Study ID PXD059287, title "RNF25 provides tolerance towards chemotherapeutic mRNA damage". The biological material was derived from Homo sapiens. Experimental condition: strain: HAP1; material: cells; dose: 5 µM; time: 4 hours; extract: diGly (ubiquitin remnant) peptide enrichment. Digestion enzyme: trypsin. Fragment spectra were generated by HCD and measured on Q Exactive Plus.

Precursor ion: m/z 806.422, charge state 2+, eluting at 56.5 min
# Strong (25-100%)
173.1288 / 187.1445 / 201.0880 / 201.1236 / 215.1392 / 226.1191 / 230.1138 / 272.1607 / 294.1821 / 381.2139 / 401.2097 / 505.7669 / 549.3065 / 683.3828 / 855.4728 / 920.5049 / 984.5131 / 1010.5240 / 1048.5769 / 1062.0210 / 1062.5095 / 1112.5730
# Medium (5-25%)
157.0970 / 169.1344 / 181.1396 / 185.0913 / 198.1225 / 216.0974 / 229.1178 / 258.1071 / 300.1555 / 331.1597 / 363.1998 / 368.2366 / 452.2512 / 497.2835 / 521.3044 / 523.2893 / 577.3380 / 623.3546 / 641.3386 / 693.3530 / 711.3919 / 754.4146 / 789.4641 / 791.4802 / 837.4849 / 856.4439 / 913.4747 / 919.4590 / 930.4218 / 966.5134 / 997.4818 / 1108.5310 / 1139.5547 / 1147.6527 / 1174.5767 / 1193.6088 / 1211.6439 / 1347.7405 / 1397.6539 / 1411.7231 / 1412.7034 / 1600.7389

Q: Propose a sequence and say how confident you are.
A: TVAEVQETLAEM(ox)IR(+6)
Reliability: confident

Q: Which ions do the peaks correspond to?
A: y1 (181.1396), y5 (641.3386), y7 (855.4728), y8 (984.5131), y9 (1112.5730), y10 (1211.6439), y12 (1411.7231), b2 (201.1236), b3 (272.1607), y5-CH4SO (577.3380), y9-CH4SO (1048.5769), a2 (173.1288), int(VAE) (300.1555)

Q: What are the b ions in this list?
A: b2 and b3.

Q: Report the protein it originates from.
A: Gem-associated protein 5 (GEMIN5, Q8TEQ6), residues 1373 to 1386.

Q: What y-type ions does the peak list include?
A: y1, y5, y7, y8, y9, y10 and y12.